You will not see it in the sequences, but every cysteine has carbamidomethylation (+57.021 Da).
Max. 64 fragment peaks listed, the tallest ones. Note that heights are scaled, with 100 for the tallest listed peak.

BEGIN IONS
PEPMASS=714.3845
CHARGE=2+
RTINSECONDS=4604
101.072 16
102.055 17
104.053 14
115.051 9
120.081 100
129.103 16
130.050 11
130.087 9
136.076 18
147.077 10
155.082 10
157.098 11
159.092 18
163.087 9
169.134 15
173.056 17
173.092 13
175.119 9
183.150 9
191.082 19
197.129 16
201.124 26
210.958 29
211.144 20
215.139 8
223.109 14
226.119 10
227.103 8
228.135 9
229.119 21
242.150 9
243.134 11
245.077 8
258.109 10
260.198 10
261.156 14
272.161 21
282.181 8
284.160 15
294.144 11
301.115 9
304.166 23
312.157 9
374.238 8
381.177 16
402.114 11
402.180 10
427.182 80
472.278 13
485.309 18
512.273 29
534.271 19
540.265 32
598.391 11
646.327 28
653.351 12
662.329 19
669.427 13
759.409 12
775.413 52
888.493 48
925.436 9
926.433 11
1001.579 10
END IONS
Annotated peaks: Imm-Q (101.072) | y1-H2O (129.103) | y1-NH3 (130.087) | y2 (261.156) | a3 (284.160) | b3-H2O (294.144) | b3 (312.157) | y3 (374.238) | LQC internal (402.180) | b4 (427.182) | a5 (512.273) | y4 (534.271) | b5 (540.265) | b6 (653.351) | y5 (662.329) | y6 (775.413) | y7 (888.493) | y8 (1001.579)
Putative IDs:
- [-17.0265]-QSLDIILQCLNK [99%]
Calculated mass: 1426.7490 Da
Error: +3.8 ppm
Cleavages seen: 8 of 11
Source protein: Complex I-49kD (LOC116303509, A0A6P8IPW9)
Residues: 344-355
Neutral mass: 1426.754 Da
Order not shown by the fragments: Q1-L3, N11-K12

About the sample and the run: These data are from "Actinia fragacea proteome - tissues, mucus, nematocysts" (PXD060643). The sample derives from Actinia fragacea. Protein cleavage by trypsin. Acquisition details: instrument Q Exactive HF, fragmentation HCD.